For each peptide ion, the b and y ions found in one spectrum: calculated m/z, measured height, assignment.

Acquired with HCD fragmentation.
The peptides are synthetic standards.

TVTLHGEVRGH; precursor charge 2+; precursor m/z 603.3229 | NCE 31
156.077: 60 = y1
201.123: 280 = b2
213.098: 40 = y2
302.171: 330 = b3
327.670: 110 = y6^2
369.199: 50 = y3
396.199: 809 = y7^2
415.255: 70 = b4
452.741: 250 = y8^2
468.268: 120 = y4
503.265: 719 = y9^2
552.314: 150 = b5
552.799: 130 = y10^2
597.310: 110 = y5
609.336: 60 = b6
654.332: 999 = y6
791.391: 799 = y7
904.475: 240 = y8
1005.522: 270 = y9

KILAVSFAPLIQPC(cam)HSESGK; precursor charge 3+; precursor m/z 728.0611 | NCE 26
147.113: 30 = y1
204.134: 30 = y2
242.186: 90 = b2
291.166: 50 = y3
355.270: 60 = b3
415.760: 50 = b8^2
426.307: 60 = b4
451.195: 350 = y8^2
464.287: 160 = b9^2
515.225: 40 = y9^2
520.829: 60 = b10^2
525.376: 160 = b5
571.767: 60 = y10^2
577.371: 60 = b11^2
612.408: 40 = b6
641.400: 30 = b12^2
644.300: 60 = y6
676.835: 380 = y12^2
712.354: 130 = y13^2
759.476: 80 = b7
785.888: 70 = y14^2
804.331: 30 = y7
829.404: 270 = y15^2
830.513: 290 = b8
878.938: 170 = y16^2
901.383: 999 = y8
914.457: 180 = y17^2
946.509: 10 = b17^2
970.999: 320 = y18^2
1027.541: 120 = y19^2
1029.442: 140 = y9
1040.650: 300 = b10
1142.526: 90 = y10
1153.734: 150 = b11
1255.610: 20 = y11
1281.793: 70 = b12
1352.663: 140 = y12
1423.700: 10 = y13

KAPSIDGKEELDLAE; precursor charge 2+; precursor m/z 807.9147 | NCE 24
148.060: 67 = y1
200.139: 203 = b2
219.098: 135 = y2
332.182: 67 = y3
384.224: 13 = b4
447.209: 27 = y4
497.308: 108 = b5
528.272: 13 = b10^2
560.293: 27 = y5
584.814: 122 = b11^2
612.335: 162 = b6
642.328: 351 = b12^2
669.357: 40 = b7
698.870: 702 = b13^2
708.349: 770 = y13^2
734.388: 999 = b14^2
743.867: 149 = y14^2
797.452: 54 = b8
926.494: 40 = b9
1003.494: 135 = y9
1055.537: 40 = b10
1118.521: 95 = y10
1168.621: 81 = b11
1231.605: 27 = y11
1283.648: 67 = b12
1318.637: 40 = y12
1396.732: 27 = b13
1415.690: 135 = y13

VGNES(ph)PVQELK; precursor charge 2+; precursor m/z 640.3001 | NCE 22
147.113: 500 = y1
157.097: 80 = b2
260.197: 470 = y2
271.140: 280 = b3
389.239: 400 = y3
400.183: 370 = b4
517.298: 450 = y4
562.255: 869 = y9^2
590.766: 619 = y10^2
713.419: 999 = y6
880.418: 629 = y7
891.361: 110 = b8
1009.460: 210 = y8
1020.403: 260 = b9
1123.503: 120 = y9
1133.487: 340 = b10
1180.525: 220 = y10

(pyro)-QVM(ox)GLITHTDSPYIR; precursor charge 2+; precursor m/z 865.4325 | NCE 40
175.119: 370 = y1
288.203: 50 = y2
358.143: 889 = b3
415.165: 999 = b4
451.266: 30 = y3
494.746: 100 = y8^2
528.249: 90 = b5
545.270: 40 = y9^2
548.319: 210 = y4
635.351: 939 = y5
750.378: 190 = y6
851.426: 350 = y7
988.485: 280 = y8
1089.532: 420 = y9
1182.546: 20 = b11
1202.616: 190 = y10
1315.700: 20 = y11
1372.722: 40 = y12

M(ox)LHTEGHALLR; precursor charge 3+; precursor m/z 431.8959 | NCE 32
175.119: 293 = y1
261.127: 54 = b2
288.203: 163 = y2
305.195: 185 = y5^2
333.706: 174 = y6^2
343.152: 98 = b6^2
398.186: 163 = b3
398.227: 22 = y7^2
401.287: 456 = y3
411.682: 87 = b7^2
447.200: 22 = b8^2
448.751: 239 = y8^2
472.324: 999 = y4
517.281: 239 = y9^2
573.823: 11 = y10^2
609.383: 54 = y5
628.276: 22 = b5
666.405: 206 = y6
685.297: 98 = b6
795.447: 163 = y7
896.495: 206 = y8